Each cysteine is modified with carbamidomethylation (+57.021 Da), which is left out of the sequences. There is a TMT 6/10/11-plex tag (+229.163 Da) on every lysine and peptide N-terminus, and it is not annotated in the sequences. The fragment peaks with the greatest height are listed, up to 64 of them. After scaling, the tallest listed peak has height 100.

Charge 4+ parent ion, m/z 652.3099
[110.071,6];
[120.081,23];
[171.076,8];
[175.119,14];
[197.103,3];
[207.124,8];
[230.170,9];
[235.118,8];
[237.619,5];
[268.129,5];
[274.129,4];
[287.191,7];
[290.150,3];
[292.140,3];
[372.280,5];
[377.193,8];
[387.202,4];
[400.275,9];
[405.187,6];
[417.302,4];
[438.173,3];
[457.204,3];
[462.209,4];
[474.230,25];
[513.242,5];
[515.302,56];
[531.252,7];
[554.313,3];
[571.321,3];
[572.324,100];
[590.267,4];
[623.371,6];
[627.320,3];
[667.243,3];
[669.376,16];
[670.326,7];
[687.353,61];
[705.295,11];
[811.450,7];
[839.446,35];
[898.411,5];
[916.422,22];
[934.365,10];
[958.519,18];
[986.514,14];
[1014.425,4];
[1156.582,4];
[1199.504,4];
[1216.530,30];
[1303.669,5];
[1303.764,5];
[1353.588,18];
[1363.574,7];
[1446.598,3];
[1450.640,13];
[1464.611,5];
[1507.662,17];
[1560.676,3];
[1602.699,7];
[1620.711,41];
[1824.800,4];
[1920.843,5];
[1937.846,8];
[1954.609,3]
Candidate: GLDGPP(ox)GFP(ox)GPHGQDGGDGRP(ox)GER (prob. 0.75)
Observed mass: 2605.210 Da
Assignments: 110.071 = Imm-H; 120.081 = Imm-F; 171.076 = int. P(ox)G; 175.119 = y1; 207.124 = int. PH-CO; 230.170 = whole tag; 235.118 = int. PH; 237.619 = y4^2; 268.129 = y7^3; 287.191 = b1; 292.140 = int. GPH; 372.280 = a2; 400.275 = b2; 405.187 = int. P(ox)GPH; 438.173 = int. HGQD; 457.204 = y4-NH3; 462.209 = int. P(ox)GPHG; 474.230 = y4; 515.302 = b3; 554.313 = b4-H2O; 572.324 = b4; 590.267 = int. P(ox)GPHGQ; 669.376 = b5; 670.326 = y6-NH3; 687.353 = y6; 811.450 = a7; 839.446 = b7; 898.411 = y9-H2O; 916.422 = y9; 958.519 = a8; 986.514 = b8; 1014.425 = y10-NH3; 1156.582 = b10; 1199.504 = y12-NH3; 1216.530 = y12; 1353.588 = y13; 1450.640 = y14; 1507.662 = y15; 1602.699 = y16-H2O; 1620.711 = y16; 1824.800 = y18; 1937.846 = y19

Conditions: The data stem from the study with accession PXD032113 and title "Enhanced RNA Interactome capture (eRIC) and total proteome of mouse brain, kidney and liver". The sample under study is from Mus musculus. The sample was digested using trypsin. The spectra were recorded on Orbitrap Fusion Lumos.